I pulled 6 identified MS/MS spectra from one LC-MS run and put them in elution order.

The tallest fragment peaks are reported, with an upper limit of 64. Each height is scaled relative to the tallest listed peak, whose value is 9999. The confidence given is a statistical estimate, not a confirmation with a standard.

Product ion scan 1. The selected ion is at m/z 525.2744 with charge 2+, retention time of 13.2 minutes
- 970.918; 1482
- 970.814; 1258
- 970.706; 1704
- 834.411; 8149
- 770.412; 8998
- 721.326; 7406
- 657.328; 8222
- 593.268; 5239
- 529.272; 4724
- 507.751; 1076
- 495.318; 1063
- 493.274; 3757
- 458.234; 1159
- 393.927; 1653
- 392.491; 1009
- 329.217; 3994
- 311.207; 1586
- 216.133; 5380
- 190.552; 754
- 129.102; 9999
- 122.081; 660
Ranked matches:
#1 SKIQAAEM(+15.99)R | 90%
Intensity explained: 74%; Bond coverage: 3 of 8; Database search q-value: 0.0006; Protein match: Uncharacterized protein (SS50377_13619, V6LRQ5); Neutral mass: 1048.534 Da; Order taken from the database: S1-K2, A5-R9
Peak labels:
- 970.918; 1482 <unassigned>
- 970.814; 1258 <unassigned>
- 970.706; 1704 <unassigned>
- 834.411; 8149 <y7+>
- 770.412; 8998 <y7-CH4SO+>
- 721.326; 7406 <y6+>
- 657.328; 8222 <y6-CH4SO+>
- 593.268; 5239 <y5+>
- 529.272; 4724 <y5-CH4SO+>
- 507.751; 1076 <unassigned>
- 495.318; 1063 <unassigned>
- 493.274; 3757 <p-CH4SO++>
- 458.234; 1159 <y4-CH4SO+>
- 393.927; 1653 <unassigned>
- 392.491; 1009 <unassigned>
- 329.217; 3994 <b3+>
- 311.207; 1586 <b3-H2O+>
- 216.133; 5380 <b2+>
- 190.552; 754 <unassigned>
- 129.102; 9999 <unassigned>
- 122.081; 660 <unassigned>

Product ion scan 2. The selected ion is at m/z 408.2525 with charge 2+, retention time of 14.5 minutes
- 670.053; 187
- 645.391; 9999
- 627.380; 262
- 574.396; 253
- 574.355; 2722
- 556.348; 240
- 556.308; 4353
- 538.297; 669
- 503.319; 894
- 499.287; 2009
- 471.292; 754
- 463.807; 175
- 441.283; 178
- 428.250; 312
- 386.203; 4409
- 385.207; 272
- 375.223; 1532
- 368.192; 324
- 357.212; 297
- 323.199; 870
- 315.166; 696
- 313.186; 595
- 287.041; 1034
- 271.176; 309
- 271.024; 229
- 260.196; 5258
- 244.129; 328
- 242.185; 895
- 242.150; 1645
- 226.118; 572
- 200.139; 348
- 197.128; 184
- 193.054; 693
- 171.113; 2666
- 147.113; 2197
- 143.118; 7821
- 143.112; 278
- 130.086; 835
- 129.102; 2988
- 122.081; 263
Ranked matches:
#1 GIAAKDIK | 99%
Intensity explained: 88%; Bond coverage: 6 of 7; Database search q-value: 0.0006; Protein match: Elongation factor 1-alpha (SS50377_16931, V6LHU9); Neutral mass: 814.490 Da; Order taken from the database: G1-I2
Peak labels:
- 670.053; 187 <unassigned>
- 645.391; 9999 <y6+>
- 627.380; 262 <y6-H2O+>
- 574.396; 253 <unassigned>
- 574.355; 2722 <y5+>
- 556.348; 240 <y5-H2O+>
- 556.308; 4353 <b6+>
- 538.297; 669 <b6-H2O+>
- 503.319; 894 <y4+>
- 499.287; 2009 <unassigned>
- 471.292; 754 <unassigned>
- 463.807; 175 <unassigned>
- 441.283; 178 <b5+>
- 428.250; 312 <int. AKDI>
- 386.203; 4409 <int. AAKD>
- 385.207; 272 <unassigned>
- 375.223; 1532 <y3+>
- 368.192; 324 <unassigned>
- 357.212; 297 <y3-H2O+>
- 323.199; 870 <y6++>
- 315.166; 696 <int. AKD>
- 313.186; 595 <b4+>
- 287.041; 1034 <unassigned>
- 271.176; 309 <int. AAK>
- 271.024; 229 <unassigned>
- 260.196; 5258 <y2+>
- 244.129; 328 <int. KD>
- 242.185; 895 <y2-H2O+>
- 242.150; 1645 <b3+>
- 226.118; 572 <unassigned>
- 200.139; 348 <int. AK>
- 197.128; 184 <unassigned>
- 193.054; 693 <unassigned>
- 171.113; 2666 <b2+>
- 147.113; 2197 <y1+>
- 143.118; 7821 <a2+>
- 143.112; 278 <unassigned>
- 130.086; 835 <y1-NH3+>
- 129.102; 2988 <y1-H2O+>
- 122.081; 263 <unassigned>

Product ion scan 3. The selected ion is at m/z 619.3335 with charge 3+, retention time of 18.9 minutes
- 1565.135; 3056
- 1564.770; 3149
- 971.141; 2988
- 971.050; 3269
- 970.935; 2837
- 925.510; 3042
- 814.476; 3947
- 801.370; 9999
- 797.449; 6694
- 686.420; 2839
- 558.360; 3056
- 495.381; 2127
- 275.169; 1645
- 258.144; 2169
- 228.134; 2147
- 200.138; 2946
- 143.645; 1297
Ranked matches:
#1 NLDKSENIQQQGIIQK | 90%
Intensity explained: 67%; Bond coverage: 6 of 15; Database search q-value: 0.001; Neutral mass: 1854.979 Da; Order taken from the database: N1-L2, D3-N7, I8-Q9, G12-I14, Q15-K16
Peak labels:
- 1565.135; 3056 <unassigned>
- 1564.770; 3149 <unassigned>
- 971.141; 2988 <unassigned>
- 971.050; 3269 <unassigned>
- 970.935; 2837 <unassigned>
- 925.510; 3042 <y8-NH3+>
- 814.476; 3947 <y7+>
- 801.370; 9999 <b7+>
- 797.449; 6694 <y7-NH3+>
- 686.420; 2839 <y6+>
- 558.360; 3056 <y5+>
- 495.381; 2127 <unassigned>
- 275.169; 1645 <y2+>
- 258.144; 2169 <y2-NH3+>
- 228.134; 2147 <b2+>
- 200.138; 2946 <a2+>
- 143.645; 1297 <unassigned>

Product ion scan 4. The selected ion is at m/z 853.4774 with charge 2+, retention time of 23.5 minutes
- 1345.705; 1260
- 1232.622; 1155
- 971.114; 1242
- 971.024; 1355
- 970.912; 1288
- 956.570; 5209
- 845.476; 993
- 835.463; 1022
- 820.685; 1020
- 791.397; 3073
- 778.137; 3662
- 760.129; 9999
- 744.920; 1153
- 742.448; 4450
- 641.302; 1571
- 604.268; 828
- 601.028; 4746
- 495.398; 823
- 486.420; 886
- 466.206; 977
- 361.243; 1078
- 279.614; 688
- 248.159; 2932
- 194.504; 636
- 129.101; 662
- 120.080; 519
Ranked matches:
#1 AFGGSTTKPNASLIITK | 90%
Intensity explained: 26%; Bond coverage: 4 of 16; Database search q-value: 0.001; Protein match: Cilia- and flagella-associated protein 52 (SS50377_17913, V6LPE6); Neutral mass: 1704.940 Da; Order taken from the database: A1-K8, P9-L13, T16-K17
Peak labels:
- 1345.705; 1260 <b14+>
- 1232.622; 1155 <b13+>
- 971.114; 1242 <unassigned>
- 971.024; 1355 <unassigned>
- 970.912; 1288 <unassigned>
- 956.570; 5209 <y9+>
- 845.476; 993 <unassigned>
- 835.463; 1022 <unassigned>
- 820.685; 1020 <unassigned>
- 791.397; 3073 <unassigned>
- 778.137; 3662 <unassigned>
- 760.129; 9999 <unassigned>
- 744.920; 1153 <unassigned>
- 742.448; 4450 <unassigned>
- 641.302; 1571 <unassigned>
- 604.268; 828 <b7-H2O+>
- 601.028; 4746 <unassigned>
- 495.398; 823 <unassigned>
- 486.420; 886 <unassigned>
- 466.206; 977 <unassigned>
- 361.243; 1078 <y3+>
- 279.614; 688 <unassigned>
- 248.159; 2932 <y2+>
- 194.504; 636 <unassigned>
- 129.101; 662 <y1-H2O+>
- 120.080; 519 <immonium F>

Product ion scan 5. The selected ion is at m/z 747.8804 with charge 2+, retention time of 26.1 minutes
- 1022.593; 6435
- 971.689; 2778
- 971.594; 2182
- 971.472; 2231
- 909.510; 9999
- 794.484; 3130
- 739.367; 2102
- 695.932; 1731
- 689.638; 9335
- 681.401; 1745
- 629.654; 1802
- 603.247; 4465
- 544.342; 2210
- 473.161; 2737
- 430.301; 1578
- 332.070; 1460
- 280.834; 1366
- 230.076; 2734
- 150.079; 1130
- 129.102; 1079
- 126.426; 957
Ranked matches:
#1 NDDQLDLHNLGIK | 99%
Intensity explained: 53%; Bond coverage: 7 of 12; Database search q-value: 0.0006; Protein match: T-complex protein 1 subunit eta (SS50377_11183, V6LVA0); Neutral mass: 1493.746 Da; Order taken from the database: N1-D2, D3-Q4, L10-K13
Peak labels:
- 1022.593; 6435 <y9+>
- 971.689; 2778 <unassigned>
- 971.594; 2182 <unassigned>
- 971.472; 2231 <unassigned>
- 909.510; 9999 <y8+>
- 794.484; 3130 <y7+>
- 739.367; 2102 <p-NH3++>
- 695.932; 1731 <unassigned>
- 689.638; 9335 <unassigned>
- 681.401; 1745 <y6+>
- 629.654; 1802 <unassigned>
- 603.247; 4465 <unassigned>
- 544.342; 2210 <y5+>
- 473.161; 2737 <b4+>
- 430.301; 1578 <y4+>
- 332.070; 1460 <unassigned>
- 280.834; 1366 <unassigned>
- 230.076; 2734 <b2+>
- 150.079; 1130 <unassigned>
- 129.102; 1079 <y1-H2O+>
- 126.426; 957 <unassigned>

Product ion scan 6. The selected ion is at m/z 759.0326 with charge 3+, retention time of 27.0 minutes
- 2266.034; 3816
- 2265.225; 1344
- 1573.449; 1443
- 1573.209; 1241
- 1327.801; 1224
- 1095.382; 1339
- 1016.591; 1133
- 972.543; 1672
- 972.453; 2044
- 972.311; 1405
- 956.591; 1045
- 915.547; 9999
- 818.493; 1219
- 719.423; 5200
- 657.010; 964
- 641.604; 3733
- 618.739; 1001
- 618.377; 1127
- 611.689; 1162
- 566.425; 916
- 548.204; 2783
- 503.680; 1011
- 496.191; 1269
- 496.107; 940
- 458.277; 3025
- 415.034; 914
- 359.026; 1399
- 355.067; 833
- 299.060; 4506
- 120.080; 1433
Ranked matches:
#1 QDSNEQHDSAFTPVTGLTSIK | 90%
Intensity explained: 45%; Bond coverage: 5 of 20; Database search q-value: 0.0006; Protein match: Dynein intermediate chain (SS50377_10278, V6LYL8); Neutral mass: 2274.076 Da; Order taken from the database: Q1-F11, G16-K21
Peak labels:
- 2266.034; 3816 <unassigned>
- 2265.225; 1344 <unassigned>
- 1573.449; 1443 <unassigned>
- 1573.209; 1241 <unassigned>
- 1327.801; 1224 <unassigned>
- 1095.382; 1339 <b10-NH3+>
- 1016.591; 1133 <y10+>
- 972.543; 1672 <unassigned>
- 972.453; 2044 <unassigned>
- 972.311; 1405 <unassigned>
- 956.591; 1045 <unassigned>
- 915.547; 9999 <y9+>
- 818.493; 1219 <y8+>
- 719.423; 5200 <y7+>
- 657.010; 964 <unassigned>
- 641.604; 3733 <unassigned>
- 618.739; 1001 <unassigned>
- 618.377; 1127 <y6+>
- 611.689; 1162 <unassigned>
- 566.425; 916 <unassigned>
- 548.204; 2783 <b10-NH3++>
- 503.680; 1011 <unassigned>
- 496.191; 1269 <unassigned>
- 496.107; 940 <unassigned>
- 458.277; 3025 <y9++>
- 415.034; 914 <unassigned>
- 359.026; 1399 <unassigned>
- 355.067; 833 <unassigned>
- 299.060; 4506 <unassigned>
- 120.080; 1433 <immonium F>

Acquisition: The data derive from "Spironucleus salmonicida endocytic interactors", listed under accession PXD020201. The biological material was derived from Spironucleus salmonicida. Digestion protease: trypsin. Mass spectrometer: Orbitrap Fusion Lumos.